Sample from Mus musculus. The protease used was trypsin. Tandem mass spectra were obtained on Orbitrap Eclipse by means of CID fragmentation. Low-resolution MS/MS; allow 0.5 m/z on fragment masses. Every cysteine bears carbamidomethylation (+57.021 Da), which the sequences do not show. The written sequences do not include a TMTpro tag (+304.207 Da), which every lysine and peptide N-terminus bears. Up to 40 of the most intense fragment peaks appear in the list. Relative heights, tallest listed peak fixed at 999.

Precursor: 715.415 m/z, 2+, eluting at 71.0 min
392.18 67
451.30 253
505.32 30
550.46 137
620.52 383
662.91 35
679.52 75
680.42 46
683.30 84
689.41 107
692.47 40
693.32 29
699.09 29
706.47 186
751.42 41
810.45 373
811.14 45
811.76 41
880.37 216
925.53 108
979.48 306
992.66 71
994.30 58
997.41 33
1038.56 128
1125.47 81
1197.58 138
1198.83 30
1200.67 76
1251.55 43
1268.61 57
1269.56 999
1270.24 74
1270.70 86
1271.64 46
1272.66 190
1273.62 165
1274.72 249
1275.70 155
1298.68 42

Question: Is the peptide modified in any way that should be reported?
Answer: No, there is none to report.

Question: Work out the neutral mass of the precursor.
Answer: The m/z less the proton mass (1.00728), all multiplied by 2, is 1428.815 Da.

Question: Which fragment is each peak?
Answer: 451.30 y1, 550.46 y2, 679.52 y3, 810.45 y4, 925.53 y5, 1038.56 y6, 392.18 b1, 505.32 b2, 620.52 b3, 751.42 b4, 880.37 b5, 979.48 b6, 706.47 precursor-H2O++

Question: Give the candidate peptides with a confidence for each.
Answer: SLDMEVK
Est. probability: 99%

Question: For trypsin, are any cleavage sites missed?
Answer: Missed sites: 0.

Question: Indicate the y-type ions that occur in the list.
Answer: y1, y2, y3, y4, y5 and y6.

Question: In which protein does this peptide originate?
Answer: Endophilin-A1 (Sh3gl2, Q62420), residues 130 to 136.

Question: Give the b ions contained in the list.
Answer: b1, b2, b3, b4, b5 and b6.